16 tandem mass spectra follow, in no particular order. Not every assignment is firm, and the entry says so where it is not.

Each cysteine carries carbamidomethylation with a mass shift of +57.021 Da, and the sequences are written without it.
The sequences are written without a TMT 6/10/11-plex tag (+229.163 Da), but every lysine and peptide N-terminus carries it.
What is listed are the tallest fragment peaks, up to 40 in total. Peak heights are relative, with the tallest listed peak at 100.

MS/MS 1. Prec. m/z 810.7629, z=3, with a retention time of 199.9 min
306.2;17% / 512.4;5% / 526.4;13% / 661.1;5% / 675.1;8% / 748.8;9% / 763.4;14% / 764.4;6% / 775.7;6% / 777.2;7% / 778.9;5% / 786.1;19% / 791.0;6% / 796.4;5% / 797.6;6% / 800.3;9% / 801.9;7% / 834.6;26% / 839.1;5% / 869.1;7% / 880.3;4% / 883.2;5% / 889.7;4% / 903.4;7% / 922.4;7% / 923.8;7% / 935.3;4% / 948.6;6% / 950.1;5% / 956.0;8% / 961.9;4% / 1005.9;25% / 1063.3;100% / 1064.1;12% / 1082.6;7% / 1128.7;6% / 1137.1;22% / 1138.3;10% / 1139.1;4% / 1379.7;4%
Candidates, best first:
* GFFIKPTVFGN(deam)VQDDMR (95%)
Calculated mass: 2429.2819 Da | Species: Rattus norvegicus
Fragment matches: [(306.2, "y2"), (526.4, "b5 2+"), (675.1, "b8 2+"), (748.8, "b9 2+"), (763.4, "y6"), (764.4, "y6 isotope"), (777.2, "b10 2+"), (834.6, "b11 2+"), (869.1, "y13 2+"), (935.3, "y8"), (1005.9, "b14 2+"), (1063.3, "b15 2+"), (1082.6, "y9"), (1128.7, "b16 2+"), (1379.7, "y12")]

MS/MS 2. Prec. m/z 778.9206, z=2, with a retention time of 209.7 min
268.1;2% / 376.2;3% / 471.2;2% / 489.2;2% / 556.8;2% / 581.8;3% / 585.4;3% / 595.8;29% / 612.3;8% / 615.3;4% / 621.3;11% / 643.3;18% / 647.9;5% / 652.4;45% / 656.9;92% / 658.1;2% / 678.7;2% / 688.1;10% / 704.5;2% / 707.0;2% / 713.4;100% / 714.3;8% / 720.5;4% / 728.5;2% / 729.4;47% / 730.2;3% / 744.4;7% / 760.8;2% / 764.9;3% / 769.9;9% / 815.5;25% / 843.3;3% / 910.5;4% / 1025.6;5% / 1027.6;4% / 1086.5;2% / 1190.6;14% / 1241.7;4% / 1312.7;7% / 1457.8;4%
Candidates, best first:
* LQNPDLDSEALL (90%)
Calculated mass: 1555.8296 Da | Species: Rattus norvegicus | Cleavage: one end was not made by the enzyme
Fragment matches: [(471.2, "b2"), (585.4, "b3"), (769.9, "p-H2O 2+"), (910.5, "b6"), (1025.6, "b7"), (1086.5, "y10"), (1241.7, "b9"), (1312.7, "b10")]

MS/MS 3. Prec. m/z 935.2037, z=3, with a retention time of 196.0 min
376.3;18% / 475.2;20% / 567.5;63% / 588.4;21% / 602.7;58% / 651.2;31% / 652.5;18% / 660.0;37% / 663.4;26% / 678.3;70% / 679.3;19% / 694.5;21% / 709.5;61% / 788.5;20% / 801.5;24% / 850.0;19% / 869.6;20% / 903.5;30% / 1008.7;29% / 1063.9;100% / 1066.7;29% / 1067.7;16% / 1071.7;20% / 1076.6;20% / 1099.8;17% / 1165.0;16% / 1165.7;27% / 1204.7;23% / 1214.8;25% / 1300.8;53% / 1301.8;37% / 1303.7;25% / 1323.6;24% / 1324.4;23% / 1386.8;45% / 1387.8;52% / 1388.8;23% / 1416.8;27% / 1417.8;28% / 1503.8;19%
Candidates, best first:
* MMAN(deam)GILKVPAINVNDSVTK (70%)
* something unlisted (30%)
Fragment matches: [(376.3, "y1"), (660.0, "b8 2+"), (663.4, "y4"), (678.3, "b4"), (679.3, "b4 isotope"), (709.5, "b9 2+ or y16 3+"), (850.0, "b12 2+"), (1063.9, "y16 2+"), (1214.8, "b19 2+"), (1300.8, "b8-H2O"), (1301.8, "b8-H2O isotope"), (1386.8, "y11"), (1417.8, "b9")]

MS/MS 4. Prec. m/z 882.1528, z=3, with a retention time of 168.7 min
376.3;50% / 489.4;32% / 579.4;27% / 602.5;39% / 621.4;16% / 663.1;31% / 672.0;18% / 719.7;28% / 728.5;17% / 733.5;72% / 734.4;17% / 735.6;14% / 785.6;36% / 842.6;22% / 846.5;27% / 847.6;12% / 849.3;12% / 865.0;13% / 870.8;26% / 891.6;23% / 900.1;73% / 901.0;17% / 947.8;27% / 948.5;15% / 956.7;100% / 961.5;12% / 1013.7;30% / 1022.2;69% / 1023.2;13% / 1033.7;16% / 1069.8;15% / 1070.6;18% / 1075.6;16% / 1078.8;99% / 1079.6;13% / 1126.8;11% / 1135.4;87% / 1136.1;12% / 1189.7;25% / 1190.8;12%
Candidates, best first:
* IVHPSYNSNTLNNDIMLIK (99%)
Calculated mass: 2643.4460 Da | Species: Bos taurus | Cleavage: one end was not made by the enzyme
Fragment matches: [(376.3, "y1"), (489.4, "y2"), (579.4, "b3"), (602.5, "y3"), (621.4, "b9 2+"), (663.1, "b10-H2O 2+"), (672.0, "b10 2+"), (728.5, "b11 2+"), (733.5, "y4"), (734.4, "y4 isotope"), (785.6, "b12 2+"), (842.6, "b13 2+"), (846.5, "y5"), (847.6, "y5 isotope"), (900.1, "b14 2+"), (956.7, "b15 2+"), (961.5, "y6"), (1022.2, "b16 2+"), (1033.7, "y16 2+"), (1075.6, "y7"), (1078.8, "b17 2+"), (1135.4, "b18 2+"), (1189.7, "y8"), (1190.8, "y8 isotope")]

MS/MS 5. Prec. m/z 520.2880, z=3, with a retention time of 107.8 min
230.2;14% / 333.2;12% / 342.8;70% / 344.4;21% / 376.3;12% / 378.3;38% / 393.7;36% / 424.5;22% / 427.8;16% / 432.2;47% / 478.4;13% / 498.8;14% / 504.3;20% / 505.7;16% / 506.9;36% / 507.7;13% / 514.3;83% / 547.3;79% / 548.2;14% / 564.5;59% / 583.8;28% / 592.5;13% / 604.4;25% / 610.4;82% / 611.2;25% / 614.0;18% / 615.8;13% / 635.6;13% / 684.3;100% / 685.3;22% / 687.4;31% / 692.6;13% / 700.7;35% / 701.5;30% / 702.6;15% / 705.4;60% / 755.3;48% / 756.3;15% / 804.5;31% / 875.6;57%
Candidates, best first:
* VAGFTVAHDVSAR (99%)
Calculated mass: 1557.8466 Da | Species: Rattus norvegicus | Cleavage: one end was not made by the enzyme
Fragment matches: [(333.2, "y3"), (342.8, "y6 2+"), (378.3, "y7 2+"), (393.7, "b6-H2O 2+"), (427.8, "y8 2+"), (432.2, "y4"), (478.4, "y9 2+"), (506.9, "b8 2+"), (514.3, "p-H2O 3+"), (547.3, "y5"), (548.2, "y5 isotope"), (564.5, "b9 2+"), (604.4, "b4"), (614.0, "b10 2+"), (615.8, "y12 2+"), (684.3, "y6"), (685.3, "y6 isotope"), (687.4, "b5-H2O"), (705.4, "b5"), (755.3, "y7"), (756.3, "y7 isotope"), (804.5, "b6"), (875.6, "b7")]

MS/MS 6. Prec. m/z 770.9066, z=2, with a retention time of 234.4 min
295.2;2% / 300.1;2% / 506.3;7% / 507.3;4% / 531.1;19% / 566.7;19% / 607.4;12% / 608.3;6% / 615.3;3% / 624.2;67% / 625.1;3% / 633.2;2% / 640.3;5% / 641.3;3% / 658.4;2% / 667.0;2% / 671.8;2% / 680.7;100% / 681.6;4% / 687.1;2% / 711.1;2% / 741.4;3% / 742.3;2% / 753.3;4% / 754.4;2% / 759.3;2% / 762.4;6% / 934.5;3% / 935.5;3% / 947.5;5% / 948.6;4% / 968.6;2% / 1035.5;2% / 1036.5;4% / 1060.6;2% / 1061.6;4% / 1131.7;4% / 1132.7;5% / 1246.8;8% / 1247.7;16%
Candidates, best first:
* YITPDQLADLY (90%)
Calculated mass: 1539.8024 Da | Cleavage: one end was not made by the enzyme
Fragment matches: [(295.2, "y2"), (506.3, "b2"), (607.4, "b3"), (934.5, "y8"), (947.5, "b6"), (1035.5, "y9"), (1060.6, "b7"), (1131.7, "b8"), (1246.8, "b9")]

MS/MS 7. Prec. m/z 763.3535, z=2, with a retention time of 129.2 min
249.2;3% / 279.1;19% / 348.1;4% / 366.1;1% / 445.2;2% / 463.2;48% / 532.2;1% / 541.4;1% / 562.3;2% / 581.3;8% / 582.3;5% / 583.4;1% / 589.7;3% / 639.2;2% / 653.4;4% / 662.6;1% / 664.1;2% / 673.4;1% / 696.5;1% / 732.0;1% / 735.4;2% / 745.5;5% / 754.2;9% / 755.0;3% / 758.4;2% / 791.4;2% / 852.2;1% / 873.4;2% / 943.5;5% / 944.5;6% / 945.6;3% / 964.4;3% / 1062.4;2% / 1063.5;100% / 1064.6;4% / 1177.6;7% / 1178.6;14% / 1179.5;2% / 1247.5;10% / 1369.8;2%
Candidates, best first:
* M(ox)DATANDVPSPY (99%)
Calculated mass: 1524.6969 Da | Species: Rattus norvegicus | Cleavage: one end was not made by the enzyme
Fragment matches: [(279.1, "y2"), (348.1, "y3-H2O"), (445.2, "y4-H2O"), (463.2, "y4"), (562.3, "y5"), (735.4, "b5"), (754.2, "p-H2O 2+"), (791.4, "y7"), (964.4, "b7"), (1063.5, "b8"), (1064.6, "b8 isotope"), (1247.5, "b10")]

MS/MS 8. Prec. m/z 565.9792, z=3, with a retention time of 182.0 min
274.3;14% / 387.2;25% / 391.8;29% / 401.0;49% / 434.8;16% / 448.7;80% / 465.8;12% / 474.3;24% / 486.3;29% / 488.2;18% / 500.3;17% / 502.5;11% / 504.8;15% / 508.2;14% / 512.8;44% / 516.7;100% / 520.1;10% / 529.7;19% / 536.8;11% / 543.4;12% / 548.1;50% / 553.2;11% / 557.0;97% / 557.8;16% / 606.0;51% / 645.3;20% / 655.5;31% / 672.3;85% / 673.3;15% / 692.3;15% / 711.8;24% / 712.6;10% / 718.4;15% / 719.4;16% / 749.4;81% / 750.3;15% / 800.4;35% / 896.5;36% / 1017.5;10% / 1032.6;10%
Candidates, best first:
* LGEYGFQN(deam)AVLVR (98%)
Calculated mass: 1694.9195 Da | Species: Rattus norvegicus
Fragment matches: [(387.2, "y3"), (401.0, "y7 2+"), (448.7, "b6 2+"), (474.3, "y8 2+"), (486.3, "y4"), (512.8, "b7 2+"), (606.0, "b9 2+"), (655.5, "b10 2+"), (672.3, "y6"), (673.3, "y6 isotope"), (692.3, "b4"), (711.8, "b11 2+"), (749.4, "b5"), (750.3, "b5 isotope"), (800.4, "y7"), (896.5, "b6")]

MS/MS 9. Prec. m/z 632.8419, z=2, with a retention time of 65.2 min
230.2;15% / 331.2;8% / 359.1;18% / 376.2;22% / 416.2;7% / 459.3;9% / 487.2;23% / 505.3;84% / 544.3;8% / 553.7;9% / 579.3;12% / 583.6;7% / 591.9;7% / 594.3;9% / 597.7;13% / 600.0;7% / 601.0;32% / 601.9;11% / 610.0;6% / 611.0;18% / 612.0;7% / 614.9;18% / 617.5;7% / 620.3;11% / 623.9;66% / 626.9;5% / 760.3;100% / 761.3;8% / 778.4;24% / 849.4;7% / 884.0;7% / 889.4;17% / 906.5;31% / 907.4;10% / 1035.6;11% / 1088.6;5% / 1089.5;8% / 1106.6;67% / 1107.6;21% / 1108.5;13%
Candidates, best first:
* EGAGTDEK (99%)
Calculated mass: 1263.6712 Da | Cleavage: one end was not made by the enzyme
Fragment matches: [(331.2, "a1"), (359.1, "b1"), (376.2, "y1"), (416.2, "b2"), (459.3, "a3"), (487.2, "b3"), (505.3, "y2"), (544.3, "b4"), (620.3, "y3"), (623.9, "p-H2O 2+"), (760.3, "b6"), (778.4, "y5"), (849.4, "y6"), (889.4, "b7"), (906.5, "y7"), (907.4, "y7 isotope")]

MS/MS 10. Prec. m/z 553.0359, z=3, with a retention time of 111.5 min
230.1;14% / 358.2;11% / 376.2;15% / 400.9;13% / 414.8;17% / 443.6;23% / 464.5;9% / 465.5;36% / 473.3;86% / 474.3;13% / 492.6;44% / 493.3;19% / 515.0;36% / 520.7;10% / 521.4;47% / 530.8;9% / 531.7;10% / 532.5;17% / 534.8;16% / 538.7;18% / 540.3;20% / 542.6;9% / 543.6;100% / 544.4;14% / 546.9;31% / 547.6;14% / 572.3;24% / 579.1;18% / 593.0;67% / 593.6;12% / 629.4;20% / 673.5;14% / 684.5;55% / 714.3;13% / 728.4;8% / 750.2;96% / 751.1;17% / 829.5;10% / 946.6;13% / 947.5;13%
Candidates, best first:
* KQLTVGVPK (99%)
Calculated mass: 1656.0907 Da | Species: Rattus norvegicus | Cleavage: one end was not made by the enzyme
Fragment matches: [(358.2, "y1-H2O or b2 2+"), (376.2, "y1"), (414.8, "b3 2+"), (465.5, "b4 2+"), (473.3, "y2"), (474.3, "y2 isotope"), (515.0, "b5 2+"), (543.6, "b6 2+"), (546.9, "p-H2O 3+"), (572.3, "y3"), (593.0, "b7 2+"), (629.4, "y4"), (728.4, "y5"), (829.5, "y6")]

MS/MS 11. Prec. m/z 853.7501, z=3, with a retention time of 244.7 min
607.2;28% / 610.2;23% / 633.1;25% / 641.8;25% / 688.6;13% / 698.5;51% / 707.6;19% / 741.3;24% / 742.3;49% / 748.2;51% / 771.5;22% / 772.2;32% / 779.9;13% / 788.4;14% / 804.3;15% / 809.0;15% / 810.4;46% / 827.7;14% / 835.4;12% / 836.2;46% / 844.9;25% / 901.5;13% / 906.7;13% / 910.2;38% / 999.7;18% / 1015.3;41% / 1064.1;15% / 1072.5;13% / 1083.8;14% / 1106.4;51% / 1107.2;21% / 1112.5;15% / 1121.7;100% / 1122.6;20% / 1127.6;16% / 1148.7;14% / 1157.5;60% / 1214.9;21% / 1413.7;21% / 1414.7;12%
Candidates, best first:
* DIETFYNTSIEEM(ox)PLNVADL (90%)
Calculated mass: 2558.2301 Da | Cleavage: one end was not made by the enzyme
Fragment matches: [(698.5, "b10-H2O 2+"), (707.6, "b10 2+"), (741.3, "y7"), (772.2, "b11 2+"), (835.4, "b5"), (836.2, "b12 2+"), (910.2, "b13 2+"), (1015.3, "b15 2+"), (1112.5, "b7"), (1121.7, "b17 2+"), (1157.5, "b18 2+"), (1214.9, "b19 2+"), (1413.7, "b10"), (1414.7, "b10 isotope")]

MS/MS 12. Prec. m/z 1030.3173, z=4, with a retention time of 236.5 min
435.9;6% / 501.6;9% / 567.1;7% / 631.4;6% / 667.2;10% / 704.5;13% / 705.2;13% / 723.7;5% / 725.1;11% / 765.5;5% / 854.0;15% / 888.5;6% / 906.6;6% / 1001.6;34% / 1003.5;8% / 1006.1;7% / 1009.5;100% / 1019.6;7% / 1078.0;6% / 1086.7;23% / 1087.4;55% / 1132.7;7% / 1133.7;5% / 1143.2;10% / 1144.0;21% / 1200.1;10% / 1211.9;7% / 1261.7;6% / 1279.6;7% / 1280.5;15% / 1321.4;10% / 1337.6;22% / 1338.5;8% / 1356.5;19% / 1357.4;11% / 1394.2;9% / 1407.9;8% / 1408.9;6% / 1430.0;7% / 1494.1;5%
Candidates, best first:
* DGSASGTTLLEALDCILPPTRPTDKPLRLPLQDV (90%)
Calculated mass: 4117.2499 Da | Cleavage: one end was not made by the enzyme
Fragment matches: [(631.4, "b11 2+"), (667.2, "b12 2+ or y6-NH3"), (704.5, "b6 or y10 2+"), (725.1, "y17 3+"), (888.5, "b8-H2O"), (906.6, "b8"), (1001.6, "b9-H2O"), (1019.6, "b9"), (1086.7, "y17 2+"), (1132.7, "b10"), (1133.7, "b10 isotope"), (1143.2, "y18 2+"), (1200.1, "y19 2+ or b21 2+"), (1261.7, "b11"), (1279.6, "y20 2+"), (1337.6, "y21 2+"), (1356.5, "b24 2+"), (1394.2, "y22 2+"), (1407.9, "y10"), (1408.9, "y10 isotope"), (1494.1, "y24 2+")]

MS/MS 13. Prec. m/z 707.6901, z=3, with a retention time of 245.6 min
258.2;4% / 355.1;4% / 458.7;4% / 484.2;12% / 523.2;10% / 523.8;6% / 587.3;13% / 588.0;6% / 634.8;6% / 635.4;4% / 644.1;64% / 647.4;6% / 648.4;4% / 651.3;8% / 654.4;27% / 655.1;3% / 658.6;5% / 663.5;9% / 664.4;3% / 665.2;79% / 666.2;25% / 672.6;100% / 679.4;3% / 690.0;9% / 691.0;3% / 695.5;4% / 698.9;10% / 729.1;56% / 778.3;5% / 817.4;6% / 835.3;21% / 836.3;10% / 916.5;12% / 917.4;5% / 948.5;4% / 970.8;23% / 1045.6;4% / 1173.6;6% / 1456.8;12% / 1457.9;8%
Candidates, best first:
* LMDLDVEQLGIPEQEY (90%)
Calculated mass: 2120.0550 Da | Species: Rattus norvegicus | Cleavage: one end was not made by the enzyme
Fragment matches: [(458.7, "b6 2+"), (523.2, "b7 2+"), (587.3, "b8 2+"), (634.8, "b9-H2O 2+"), (644.1, "b9 2+"), (647.4, "y5-H2O"), (663.5, "b10-H2O 2+"), (665.2, "y5"), (666.2, "y5 isotope"), (672.6, "b10 2+"), (729.1, "b11 2+"), (778.3, "y6"), (817.4, "b5"), (835.3, "y7"), (836.3, "y7 isotope"), (916.5, "b6"), (917.4, "b6 isotope"), (948.5, "y8"), (970.8, "b15 2+"), (1045.6, "b7"), (1173.6, "b8"), (1456.8, "b11"), (1457.9, "b11 isotope")]

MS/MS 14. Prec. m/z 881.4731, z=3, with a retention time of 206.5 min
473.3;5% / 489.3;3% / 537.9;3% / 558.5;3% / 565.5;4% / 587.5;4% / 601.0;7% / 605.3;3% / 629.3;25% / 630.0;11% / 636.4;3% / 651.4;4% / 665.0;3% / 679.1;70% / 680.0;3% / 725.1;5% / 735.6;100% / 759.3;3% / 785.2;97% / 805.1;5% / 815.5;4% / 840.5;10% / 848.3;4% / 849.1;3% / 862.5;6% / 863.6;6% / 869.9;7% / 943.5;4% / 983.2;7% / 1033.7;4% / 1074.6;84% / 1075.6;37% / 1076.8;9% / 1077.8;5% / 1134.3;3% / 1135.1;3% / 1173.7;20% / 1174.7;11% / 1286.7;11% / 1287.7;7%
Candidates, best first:
* M(ox)VEPIQGEAGVIVPDPGYLTGVR (90%)
Calculated mass: 2641.3988 Da | Species: Rattus norvegicus | Cleavage: one end was not made by the enzyme
Fragment matches: [(489.3, "y9 2+"), (537.9, "y10 2+"), (605.3, "b3"), (629.3, "b10 2+"), (679.1, "b11 2+"), (735.6, "b12 2+"), (785.2, "b13 2+"), (815.5, "b5"), (862.5, "y8"), (943.5, "b6"), (1074.6, "y10"), (1075.6, "y10 isotope"), (1173.7, "y11"), (1174.7, "y11 isotope"), (1286.7, "y12"), (1287.7, "y12 isotope")]

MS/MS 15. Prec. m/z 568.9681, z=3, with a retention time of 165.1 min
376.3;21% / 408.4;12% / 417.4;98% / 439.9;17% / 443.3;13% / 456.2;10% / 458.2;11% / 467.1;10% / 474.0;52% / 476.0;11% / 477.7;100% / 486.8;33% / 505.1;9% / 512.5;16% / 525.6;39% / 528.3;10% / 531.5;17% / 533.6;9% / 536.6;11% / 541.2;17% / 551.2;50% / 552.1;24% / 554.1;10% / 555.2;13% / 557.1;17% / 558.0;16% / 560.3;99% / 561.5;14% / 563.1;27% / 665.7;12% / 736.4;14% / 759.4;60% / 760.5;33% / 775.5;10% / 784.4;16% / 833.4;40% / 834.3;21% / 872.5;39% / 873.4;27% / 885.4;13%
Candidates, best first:
* IMGLDLPDGGHLTH (60%)
* something unlisted (40%)
Fragment matches: [(417.4, "y8 2+"), (456.2, "b2-H2O"), (474.0, "y9 2+"), (531.5, "y10 2+"), (563.1, "p-H2O 3+"), (736.4, "y7"), (759.4, "b5"), (760.5, "b5 isotope"), (775.5, "b13 2+"), (833.4, "y8"), (834.3, "y8 isotope"), (872.5, "b6"), (873.4, "b6 isotope")]

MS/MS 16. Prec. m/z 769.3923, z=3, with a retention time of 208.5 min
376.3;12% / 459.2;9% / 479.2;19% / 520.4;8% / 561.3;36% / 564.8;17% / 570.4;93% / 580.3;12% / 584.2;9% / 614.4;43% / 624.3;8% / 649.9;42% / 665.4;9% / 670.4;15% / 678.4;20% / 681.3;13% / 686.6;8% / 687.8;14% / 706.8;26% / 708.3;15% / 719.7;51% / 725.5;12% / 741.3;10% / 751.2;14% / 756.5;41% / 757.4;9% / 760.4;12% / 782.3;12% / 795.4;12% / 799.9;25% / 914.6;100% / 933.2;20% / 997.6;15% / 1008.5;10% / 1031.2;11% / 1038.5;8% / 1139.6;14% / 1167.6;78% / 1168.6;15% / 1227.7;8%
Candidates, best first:
* QVADEGDALVAGGVSQTPSYL (90%)
Calculated mass: 2305.1641 Da | Cleavage: one end was not made by the enzyme
Fragment matches: [(479.2, "y4"), (580.3, "y5"), (614.4, "b10 2+"), (649.9, "b11 2+"), (678.4, "b12 2+"), (706.8, "b13 2+"), (708.3, "y6"), (756.5, "b14 2+"), (795.4, "y7"), (799.9, "b15 2+"), (914.6, "b17 2+"), (997.6, "b19-H2O 2+ or b8-H2O"), (1008.5, "y10"), (1227.7, "b10")]

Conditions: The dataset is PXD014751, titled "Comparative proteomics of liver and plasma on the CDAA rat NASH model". The sample is from Rattus norvegicus. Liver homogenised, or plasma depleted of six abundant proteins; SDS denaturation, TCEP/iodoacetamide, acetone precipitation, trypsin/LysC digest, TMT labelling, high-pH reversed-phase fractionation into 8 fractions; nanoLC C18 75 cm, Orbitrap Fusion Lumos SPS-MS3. Experimental condition: strain: Han Wistar (RjHan:WI); time: 12 weeks on diet; diet: CDAA and CSAA animals mixed in one TMT plex. The digesting enzyme was trypsin. Instrument: Orbitrap Fusion Lumos; fragmentation: CID. MS2 resolution: low (0.5 m/z tolerance).